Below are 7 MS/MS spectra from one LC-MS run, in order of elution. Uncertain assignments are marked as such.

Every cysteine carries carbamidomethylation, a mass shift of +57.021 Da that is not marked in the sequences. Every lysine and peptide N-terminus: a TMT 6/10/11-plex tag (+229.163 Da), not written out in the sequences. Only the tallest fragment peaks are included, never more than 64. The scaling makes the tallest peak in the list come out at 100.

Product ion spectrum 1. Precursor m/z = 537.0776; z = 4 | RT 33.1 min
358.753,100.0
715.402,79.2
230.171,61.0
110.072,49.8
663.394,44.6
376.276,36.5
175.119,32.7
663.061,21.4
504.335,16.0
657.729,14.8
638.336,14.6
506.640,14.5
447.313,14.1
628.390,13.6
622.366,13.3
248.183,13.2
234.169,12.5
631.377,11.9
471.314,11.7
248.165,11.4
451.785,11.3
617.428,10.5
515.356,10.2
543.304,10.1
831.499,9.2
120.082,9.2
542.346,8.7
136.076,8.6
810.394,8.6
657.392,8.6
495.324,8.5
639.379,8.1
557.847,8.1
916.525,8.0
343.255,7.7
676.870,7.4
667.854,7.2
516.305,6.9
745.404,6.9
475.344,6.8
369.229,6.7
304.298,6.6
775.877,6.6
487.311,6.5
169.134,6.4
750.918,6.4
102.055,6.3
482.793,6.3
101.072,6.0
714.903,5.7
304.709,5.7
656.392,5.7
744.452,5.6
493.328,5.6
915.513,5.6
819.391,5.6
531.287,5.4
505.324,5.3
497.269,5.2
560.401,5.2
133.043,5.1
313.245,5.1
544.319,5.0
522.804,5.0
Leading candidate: GILDKEEAN[Deamidated]AIKR
Chance of being right: 95%
Modified residues: deamidation on N9 | Error: +1.8 ppm | Backbone bonds with an ion: 7 of 12 | Precursor neutral mass: 2144.281 Da
Interpreted peaks: y1 at 175.119; y4²⁺ at 358.753; y6²⁺ at 451.785; y7²⁺ at 516.305; y9³⁺ at 506.640; b4 at 628.390; b5²⁺ at 493.328; b6²⁺ at 557.847; b7²⁺ at 622.366; b9²⁺ at 715.402; b10²⁺ at 750.918; b12³⁺ at 657.729; y2-NH3 at 515.356; imm. E at 102.055; intact tag at 230.171

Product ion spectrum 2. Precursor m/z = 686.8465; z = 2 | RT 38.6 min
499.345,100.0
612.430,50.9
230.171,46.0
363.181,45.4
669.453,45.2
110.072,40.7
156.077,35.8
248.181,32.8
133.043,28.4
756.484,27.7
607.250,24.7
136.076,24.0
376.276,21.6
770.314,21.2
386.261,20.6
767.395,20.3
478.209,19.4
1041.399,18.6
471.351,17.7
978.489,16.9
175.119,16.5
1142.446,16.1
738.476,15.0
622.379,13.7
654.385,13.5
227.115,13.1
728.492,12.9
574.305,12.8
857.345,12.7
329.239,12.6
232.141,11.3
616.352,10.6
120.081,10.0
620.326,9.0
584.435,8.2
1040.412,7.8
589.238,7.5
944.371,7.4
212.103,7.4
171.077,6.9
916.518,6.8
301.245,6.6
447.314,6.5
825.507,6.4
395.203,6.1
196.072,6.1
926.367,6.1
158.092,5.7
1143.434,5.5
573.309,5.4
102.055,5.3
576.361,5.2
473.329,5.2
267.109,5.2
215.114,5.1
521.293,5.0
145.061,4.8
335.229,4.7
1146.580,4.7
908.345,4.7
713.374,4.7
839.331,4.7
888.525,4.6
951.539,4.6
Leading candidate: FNEFPNPAAH
Chance of being right: 65%
Precursor neutral mass: 1371.678 Da
Interpreted peaks: y1 at 156.077; y2 at 227.115; y4 at 395.203; b3 at 620.326; b4 at 767.395; b6 at 978.489; b8 at 1146.580; imm. E at 102.055; imm. H at 110.072; imm. F at 120.081; intact tag at 230.171

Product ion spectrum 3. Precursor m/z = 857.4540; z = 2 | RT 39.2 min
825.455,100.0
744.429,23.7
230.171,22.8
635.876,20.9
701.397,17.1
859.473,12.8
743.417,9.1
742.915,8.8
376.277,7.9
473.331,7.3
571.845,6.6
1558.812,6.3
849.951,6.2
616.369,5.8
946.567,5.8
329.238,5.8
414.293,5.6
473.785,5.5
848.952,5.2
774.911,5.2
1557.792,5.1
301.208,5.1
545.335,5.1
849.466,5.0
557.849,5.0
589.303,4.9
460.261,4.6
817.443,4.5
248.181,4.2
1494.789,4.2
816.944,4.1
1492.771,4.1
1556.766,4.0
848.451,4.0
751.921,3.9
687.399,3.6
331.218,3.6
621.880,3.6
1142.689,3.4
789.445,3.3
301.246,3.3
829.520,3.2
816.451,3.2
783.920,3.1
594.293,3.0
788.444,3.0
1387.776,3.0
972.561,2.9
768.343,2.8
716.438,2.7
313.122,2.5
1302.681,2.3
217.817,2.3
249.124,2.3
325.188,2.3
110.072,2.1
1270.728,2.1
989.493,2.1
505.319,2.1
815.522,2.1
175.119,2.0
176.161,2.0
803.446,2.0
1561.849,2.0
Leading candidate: TEEKPVQMM[Oxidation]F
Chance of being right: 99%
Modified residues: oxidation on M9 | Error: +3.0 ppm | Backbone bonds with an ion: 8 of 9 | Precursor neutral mass: 1712.893 Da
Interpreted peaks: y2 at 313.122; y6 at 768.343; b1 at 331.218; b2 at 460.261; b3 at 589.303; b4 at 946.567; b6 at 1142.689; b6²⁺ at 571.845; b7²⁺ at 635.876; b8²⁺ at 701.397; b9²⁺ at 774.911; y2-CH4SO at 249.124; parent-CH4SO²⁺ at 825.455; parent-H2O²⁺ at 848.451; int PVQ at 325.188; intact tag at 230.171; parent-H2O²⁺ isotope at 848.952

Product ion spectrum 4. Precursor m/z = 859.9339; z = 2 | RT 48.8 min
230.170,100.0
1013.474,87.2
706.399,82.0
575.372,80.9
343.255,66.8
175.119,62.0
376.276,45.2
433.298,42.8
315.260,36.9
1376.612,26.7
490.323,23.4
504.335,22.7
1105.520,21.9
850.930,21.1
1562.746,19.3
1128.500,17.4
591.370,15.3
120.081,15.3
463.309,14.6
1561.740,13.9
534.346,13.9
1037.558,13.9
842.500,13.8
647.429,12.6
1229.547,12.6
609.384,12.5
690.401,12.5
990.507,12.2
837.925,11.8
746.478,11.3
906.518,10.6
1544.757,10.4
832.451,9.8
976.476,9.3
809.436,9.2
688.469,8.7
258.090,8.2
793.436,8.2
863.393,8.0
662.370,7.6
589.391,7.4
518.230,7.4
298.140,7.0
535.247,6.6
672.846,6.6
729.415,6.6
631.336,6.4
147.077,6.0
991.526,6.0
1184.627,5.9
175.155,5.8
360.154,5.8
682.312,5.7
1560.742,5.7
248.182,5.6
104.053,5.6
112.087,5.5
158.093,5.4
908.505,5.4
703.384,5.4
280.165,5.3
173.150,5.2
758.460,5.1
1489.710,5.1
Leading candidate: IFTN[Deamidated]SLMFGTSDR
Chance of being right: 99%
Modified residues: deamidation on N4 | Error: -0.9 ppm | Backbone bonds with an ion: 9 of 12 | Precursor neutral mass: 1717.853 Da
Interpreted peaks: y1 at 175.119; y5 at 535.247; y6 at 682.312; y9 at 1013.474; y10 at 1128.500; y11 at 1229.547; y12 at 1376.612; b1 at 343.255; b2 at 490.323; b3 at 591.370; b4 at 706.399; b5 at 793.436; b6 at 906.518; b7 at 1037.558; b8 at 1184.627; b12 at 1544.757; y1-NH3 at 158.093; y3-NH3 at 360.154; a1 at 315.260; parent-H2O²⁺ at 850.930; imm. M at 104.053; imm. R-NH3 at 112.087; imm. F at 120.081; intact tag at 230.170

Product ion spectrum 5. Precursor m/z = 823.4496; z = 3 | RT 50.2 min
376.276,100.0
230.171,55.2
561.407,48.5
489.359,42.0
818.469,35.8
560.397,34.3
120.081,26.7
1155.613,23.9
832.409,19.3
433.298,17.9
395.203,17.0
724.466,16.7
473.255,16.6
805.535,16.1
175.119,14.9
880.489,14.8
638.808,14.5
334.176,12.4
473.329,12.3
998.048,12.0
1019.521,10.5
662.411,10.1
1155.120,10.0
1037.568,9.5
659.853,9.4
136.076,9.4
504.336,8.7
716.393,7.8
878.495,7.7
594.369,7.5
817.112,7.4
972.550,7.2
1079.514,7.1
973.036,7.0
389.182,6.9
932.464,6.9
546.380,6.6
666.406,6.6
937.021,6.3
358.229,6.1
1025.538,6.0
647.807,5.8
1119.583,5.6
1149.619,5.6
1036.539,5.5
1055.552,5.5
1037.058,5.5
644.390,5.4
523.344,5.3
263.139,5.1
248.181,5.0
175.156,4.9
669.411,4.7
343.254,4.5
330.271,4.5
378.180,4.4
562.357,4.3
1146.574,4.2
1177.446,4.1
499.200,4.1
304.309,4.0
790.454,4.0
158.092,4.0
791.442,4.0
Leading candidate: QDMLDKEISQLIAEGYR as its M+1 isotope
Chance of being right: 99%
Modified residues: only the fixed ones | Backbone bonds with an ion: 10 of 16 | Precursor neutral mass: 2467.327 Da (M+1 peak)
Interpreted peaks: y1 at 175.119; y3 at 395.203; y9 at 1036.539; y10 at 1149.619; y12²⁺ at 818.469; y15²⁺ at 998.048; y16²⁺ at 1055.552; b1 at 358.229; b2 at 473.255; b5 at 832.409; b7²⁺ at 659.853; b8²⁺ at 716.393; b11²⁺ at 880.489; b12²⁺ at 937.021; b13²⁺ at 972.550; b14²⁺ at 1037.058; y1-NH3 at 158.092; y3-NH3 at 378.180; y9-NH3 at 1019.521; parent-H2O³⁺ at 817.112; imm. Y at 136.076; intact tag at 230.171; b14²⁺ isotope at 1037.568

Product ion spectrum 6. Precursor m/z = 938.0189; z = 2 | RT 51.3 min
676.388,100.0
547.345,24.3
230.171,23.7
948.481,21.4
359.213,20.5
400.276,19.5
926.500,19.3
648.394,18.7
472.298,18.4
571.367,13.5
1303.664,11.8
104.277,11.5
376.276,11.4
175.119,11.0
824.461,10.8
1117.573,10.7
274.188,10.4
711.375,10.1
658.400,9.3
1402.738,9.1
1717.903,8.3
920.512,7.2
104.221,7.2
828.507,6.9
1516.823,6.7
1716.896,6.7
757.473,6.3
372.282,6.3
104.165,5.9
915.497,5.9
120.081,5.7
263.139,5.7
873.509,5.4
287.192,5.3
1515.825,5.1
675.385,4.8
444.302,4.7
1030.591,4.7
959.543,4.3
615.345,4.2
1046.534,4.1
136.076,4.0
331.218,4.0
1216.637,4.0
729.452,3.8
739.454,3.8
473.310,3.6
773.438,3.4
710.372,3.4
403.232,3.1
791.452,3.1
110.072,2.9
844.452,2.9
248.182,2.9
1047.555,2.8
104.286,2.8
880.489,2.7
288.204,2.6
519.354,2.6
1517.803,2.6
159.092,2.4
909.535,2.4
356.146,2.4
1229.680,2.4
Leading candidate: EIVSVAMAQALEEVR as its M+1 isotope
Chance of being right: 99%
Modified residues: only the fixed ones | Backbone bonds with an ion: 12 of 14 | Precursor neutral mass: 1874.023 Da (M+1 peak)
Interpreted peaks: y1 at 175.119; y2 at 274.188; y3 at 403.232; y7 at 844.452; y8 at 915.497; y9 at 1046.534; y10 at 1117.573; y11 at 1216.637; y12 at 1303.664; y13 at 1402.738; y14 at 1515.825; b1 at 359.213; b2 at 472.298; b3 at 571.367; b4 at 658.400; b5 at 757.473; b6 at 828.507; b7 at 959.543; b8 at 1030.591; b10 at 1229.680; b5-H2O at 739.454; a1 at 331.218; a2 at 444.302; intact tag at 230.171; y14 isotope at 1516.823

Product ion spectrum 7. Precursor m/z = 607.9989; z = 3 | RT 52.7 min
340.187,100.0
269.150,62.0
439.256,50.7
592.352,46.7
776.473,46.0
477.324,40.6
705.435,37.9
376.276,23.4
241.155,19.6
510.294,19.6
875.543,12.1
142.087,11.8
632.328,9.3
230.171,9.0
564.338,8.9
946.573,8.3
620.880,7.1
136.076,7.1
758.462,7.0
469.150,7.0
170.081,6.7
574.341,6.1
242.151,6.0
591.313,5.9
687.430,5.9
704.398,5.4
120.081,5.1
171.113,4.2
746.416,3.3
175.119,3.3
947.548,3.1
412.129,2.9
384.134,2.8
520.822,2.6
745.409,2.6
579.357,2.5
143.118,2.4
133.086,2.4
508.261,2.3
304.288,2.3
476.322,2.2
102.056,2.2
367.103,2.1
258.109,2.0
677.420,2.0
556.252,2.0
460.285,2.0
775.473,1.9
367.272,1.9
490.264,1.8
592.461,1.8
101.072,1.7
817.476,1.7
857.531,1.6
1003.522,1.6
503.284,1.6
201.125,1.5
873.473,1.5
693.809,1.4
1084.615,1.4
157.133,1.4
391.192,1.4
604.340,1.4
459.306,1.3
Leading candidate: AMAELQELLTVSER as its M+3 isotope
Chance of being right: 70%
Not ruled out: AMAELQ[Deamidated]ELLTVSER as its M+2 isotope 15%
Either deamidation, or the instrument picked a heavier isotope.
Precursor neutral mass: 1820.975 Da (M+3 peak)
Interpreted peaks under the best match: y1 at 175.119; y3 at 391.192; y4 at 490.264; y5 at 591.313; y6 at 704.398; y7 at 817.476; b3 at 503.284; b4 at 632.328; b5 at 745.409; b6 at 873.473; imm. Q at 101.072; imm. E at 102.056; intact tag at 230.171; b5 isotope at 746.416

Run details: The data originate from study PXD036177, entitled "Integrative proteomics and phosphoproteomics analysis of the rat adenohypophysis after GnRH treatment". Material from Rattus norvegicus was analysed. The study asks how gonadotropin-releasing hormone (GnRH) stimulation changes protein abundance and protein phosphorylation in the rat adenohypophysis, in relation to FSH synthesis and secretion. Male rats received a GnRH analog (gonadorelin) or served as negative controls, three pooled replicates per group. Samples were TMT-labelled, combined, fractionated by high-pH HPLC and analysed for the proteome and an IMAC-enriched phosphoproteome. Sample details: material: adenohypophysis; multiplexed conditions: negative control and GnRH (gonadorelin) treated. The peptides result from digestion with trypsin. Instrument: Q Exactive HF (fragmentation by HCD).